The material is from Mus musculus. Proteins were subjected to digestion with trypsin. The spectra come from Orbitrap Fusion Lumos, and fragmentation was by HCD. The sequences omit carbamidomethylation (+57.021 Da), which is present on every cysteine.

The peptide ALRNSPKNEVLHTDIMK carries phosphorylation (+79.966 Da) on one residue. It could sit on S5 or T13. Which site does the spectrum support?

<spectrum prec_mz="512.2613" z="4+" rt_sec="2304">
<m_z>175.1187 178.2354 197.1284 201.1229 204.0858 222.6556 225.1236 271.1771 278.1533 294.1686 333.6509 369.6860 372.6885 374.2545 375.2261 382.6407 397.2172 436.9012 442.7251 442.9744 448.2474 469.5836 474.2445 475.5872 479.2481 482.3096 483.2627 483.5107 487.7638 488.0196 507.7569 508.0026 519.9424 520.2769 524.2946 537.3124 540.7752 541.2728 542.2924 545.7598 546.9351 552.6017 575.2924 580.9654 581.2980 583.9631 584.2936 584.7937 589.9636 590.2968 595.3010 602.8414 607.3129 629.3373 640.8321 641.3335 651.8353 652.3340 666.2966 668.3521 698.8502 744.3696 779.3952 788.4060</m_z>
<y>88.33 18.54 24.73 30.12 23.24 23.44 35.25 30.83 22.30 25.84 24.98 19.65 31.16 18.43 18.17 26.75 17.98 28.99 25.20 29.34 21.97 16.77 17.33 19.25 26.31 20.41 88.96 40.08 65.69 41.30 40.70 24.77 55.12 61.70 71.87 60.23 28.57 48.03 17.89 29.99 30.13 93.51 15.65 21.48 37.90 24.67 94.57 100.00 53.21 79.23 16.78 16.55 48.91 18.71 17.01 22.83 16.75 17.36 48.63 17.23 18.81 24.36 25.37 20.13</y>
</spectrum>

The fragment evidence, y6²⁺ at 372.6885, b9²⁺ at 545.7598 and y5 at 607.3129, agrees with S5 but not with T13. The position is S5, as in ALRNS(+79.97)PKNEVLHTDIMK.

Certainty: very high, 99%
Identified fragments: {"y2 +MK": 278.15, "y5 +TDI": 607.31, "y6 +H": 744.37, "y6²⁺": 372.69, "y12³⁺": 475.59, "b9²⁺": 545.76, "b11²⁺ +VL": 651.84, "b14³⁺ +HTD": 552.60, "b15³⁺ +I": 590.30, "b5-H3PO4": 524.29, "b7-H3PO4²⁺": 375.23, "b11-H3PO4²⁺": 602.84, "precursor-H3PO4⁴⁺": 487.76, "precursor-H2O⁴⁺": 507.76, "precursor-NH3⁴⁺": 508.00, "b11²⁺ isotope": 652.33}